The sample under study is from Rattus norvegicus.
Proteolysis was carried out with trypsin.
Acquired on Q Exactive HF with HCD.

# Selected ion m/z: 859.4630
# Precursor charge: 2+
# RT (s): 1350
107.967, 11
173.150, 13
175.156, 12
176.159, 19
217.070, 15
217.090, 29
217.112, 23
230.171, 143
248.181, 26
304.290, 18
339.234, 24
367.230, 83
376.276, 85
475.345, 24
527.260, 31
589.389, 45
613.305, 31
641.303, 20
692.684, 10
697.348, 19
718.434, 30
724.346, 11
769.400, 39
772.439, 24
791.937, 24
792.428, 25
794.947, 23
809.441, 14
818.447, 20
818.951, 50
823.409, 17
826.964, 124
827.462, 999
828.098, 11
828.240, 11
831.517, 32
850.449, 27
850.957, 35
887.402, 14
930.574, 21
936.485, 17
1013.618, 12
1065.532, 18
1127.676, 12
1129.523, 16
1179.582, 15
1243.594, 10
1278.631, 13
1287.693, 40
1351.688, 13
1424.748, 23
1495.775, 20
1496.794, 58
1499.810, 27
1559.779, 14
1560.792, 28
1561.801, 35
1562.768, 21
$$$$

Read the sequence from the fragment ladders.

A neutral mass of 1716.911 Da follows from the precursor at m/z 859.4630 with charge 2+.

y series, C-terminal residue first, counted from water plus a proton (19.018):
y1 376.276: +357.258 = K(+229.16)
y2 475.345: +99.069 = V
y3 589.389: +114.044 = N
y4 718.434: +129.045 = E
y5 831.517: +113.083 = L/I
y6 930.574: +99.057 = V
y? 1351.688: +421.114 = residues left unassigned
How far from the last y ion to MH+? 366.23 = H with the terminal +229.16

Stepping through the b ions from the N-terminus, beginning from a proton (1.007):
b1 367.230: +366.223 = H with the terminal +229.16
b2 527.260: +160.030 = C(+57.02)
b3 641.303: +114.043 = N
b5 887.402: +246.099 = a gap (could be M(+15.99) + V, in either order)
b7 1129.523: +242.121 = a gap (could be E + L/I, or N + Q, in either order)
Gap from the last b ion to MH+ - H2O: 570.39 = residues left unassigned

Across the two ladders, b 641.303 to the complement of y 930.574: 147.05 = M(+15.99)

The spectrum matches (tmt)-HC(cam)NM(ox)VLENVK(tmt), whose calculated mass is 1716.906 Da. The steps do not tell L from I, so the letters chosen there are not shown by the ladders.

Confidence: 0.99
Ion assignments:
827.46: prec-CH4SO++
230.17: cleaved tag
376.28: y1
367.23: b1
589.39: y3
1287.69: y9-CH4SO
850.96: prec-NH3++
831.52: y5
527.26: b2
613.31: a3
718.43: y4
850.45: prec-H2O++
475.35: y2
339.23: a1
930.57: y6
641.30: b3
1065.53: b7-CH4SO
823.41: b5-CH4SO
1129.52: b7
1179.58: b8-CH4SO
887.40: b5
1351.69: y9
1013.62: y7-CH4SO
1243.59: b8